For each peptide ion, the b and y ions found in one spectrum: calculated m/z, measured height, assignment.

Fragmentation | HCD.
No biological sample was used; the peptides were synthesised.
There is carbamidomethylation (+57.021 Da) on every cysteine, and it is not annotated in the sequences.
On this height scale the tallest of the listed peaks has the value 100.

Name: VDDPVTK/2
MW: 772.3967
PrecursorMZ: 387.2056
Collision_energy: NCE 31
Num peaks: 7
147.113 20 y1
215.103 21 b2
248.160 36 y2
427.182 5 b4
444.282 100 y4
559.309 32 y5
674.336 86 y6

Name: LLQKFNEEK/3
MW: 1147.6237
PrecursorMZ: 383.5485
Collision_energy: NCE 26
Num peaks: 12
147.113 30 y1
227.175 20 b2
276.155 38 y2
397.706 19 y6^2
405.198 8 y3
461.735 30 y7^2
501.766 2 b8^2
518.277 97 y8^2
519.241 30 y4
666.309 100 y5
794.404 93 y6
922.463 7 y7

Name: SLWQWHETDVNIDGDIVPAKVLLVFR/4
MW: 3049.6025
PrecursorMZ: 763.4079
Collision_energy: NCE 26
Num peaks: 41
175.119 7 y1
201.123 17 b2
322.187 2 y2
387.203 3 b3
421.256 2 y3
515.261 3 b4
521.842 21 y9^2
534.340 2 y4
552.335 3 y15^3
571.376 10 y10^2
592.262 9 b9^2
627.918 6 y11^2
641.796 3 b10^2
647.424 4 y5
685.432 5 y12^2
698.818 8 b11^2
701.341 2 b5
713.943 17 y13^2
746.492 4 y6
755.360 9 b12^2
771.456 100 y14^2
784.097 2 y21^3
827.998 27 y15^2
838.399 3 b6
846.123 9 y22^3
874.587 3 y7
877.459 5 b23^3
885.020 20 y16^2
888.810 5 y23^3
910.481 2 b24^3
934.554 3 y17^2
950.836 20 y24^3
967.442 2 b7
1042.677 40 y9
1068.490 2 b8
1089.019 2 b19^2
1141.746 7 y10
1175.642 1 y21^2
1183.517 14 b9
1282.585 10 b10
1396.628 8 b11

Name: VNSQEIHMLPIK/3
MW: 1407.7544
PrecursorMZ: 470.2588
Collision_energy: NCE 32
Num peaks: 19
147.113 69 y1
214.119 27 b2
260.197 13 y2
301.151 6 b3
357.250 100 y3
369.720 17 y6^2
426.262 9 y7^2
470.334 29 y4
490.784 9 y8^2
554.813 8 y9^2
598.329 71 y10^2
601.374 31 y5
655.350 69 y11^2
738.433 64 y6
851.517 29 y7
939.435 2 b8
980.560 37 y8
1052.519 2 b9
1108.618 5 y9

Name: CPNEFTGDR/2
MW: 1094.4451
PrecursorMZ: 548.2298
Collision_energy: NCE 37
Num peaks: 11
175.119 100 y1
258.091 9 b2
290.146 11 y2
347.167 29 y3
372.134 12 b3
448.215 48 y4
468.215 15 y8^2
595.283 70 y5
724.326 60 y6
838.369 79 y7
935.422 25 y8

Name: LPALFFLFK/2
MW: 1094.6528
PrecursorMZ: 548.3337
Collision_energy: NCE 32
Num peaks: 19
147.113 11 y1
211.144 12 b2
282.181 19 b3
294.181 17 y2
351.205 1 y5^2
395.265 2 b4
407.265 8 y3
407.747 1 y6^2
443.265 1 y7^2
491.792 100 y8^2
542.334 2 b5
554.334 9 y4
689.402 6 b6
701.402 15 y5
802.486 1 b7
814.486 21 y6
885.523 28 y7
949.555 1 b8
982.576 12 y8

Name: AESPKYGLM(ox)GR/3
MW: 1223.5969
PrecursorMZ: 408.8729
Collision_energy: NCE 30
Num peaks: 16
175.119 13 y1
201.087 68 b2
232.140 12 y2
288.119 5 b3
356.676 2 y6^2
379.176 17 y3
420.723 45 y7^2
469.250 61 y8^2
492.260 8 y4
512.766 52 y9^2
513.267 23 b5
549.281 59 y5
577.287 6 y10^2
712.345 100 y6
840.440 23 y7
937.492 1 y8

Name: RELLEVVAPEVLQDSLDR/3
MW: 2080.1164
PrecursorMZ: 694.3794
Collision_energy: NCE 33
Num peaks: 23
175.119 25 y1
290.146 6 y2
367.177 5 y6^2
370.719 15 b6^2
403.230 3 y3
420.253 14 b7^2
455.771 7 b8^2
490.262 27 y4
586.301 71 y10^2
605.289 34 y5
621.820 4 y11^2
641.362 54 b5
733.348 50 y6
740.430 99 b6
839.499 60 b7
846.432 52 y7
910.536 100 b8
945.500 34 y8
1074.543 13 y9
1136.631 24 b10
1171.595 78 y10
1235.699 12 b11
1242.632 12 y11

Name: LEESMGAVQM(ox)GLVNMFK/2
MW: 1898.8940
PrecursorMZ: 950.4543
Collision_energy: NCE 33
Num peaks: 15
147.113 72 y1
243.134 100 b2
294.181 39 y2
372.177 26 b3
425.222 33 y3
459.209 44 b4
539.265 84 y4
638.333 41 y5
808.439 53 y7
955.474 26 y8
1083.533 42 y9
1182.601 46 y10
1253.638 21 y11
1310.660 50 y12
1441.700 13 y13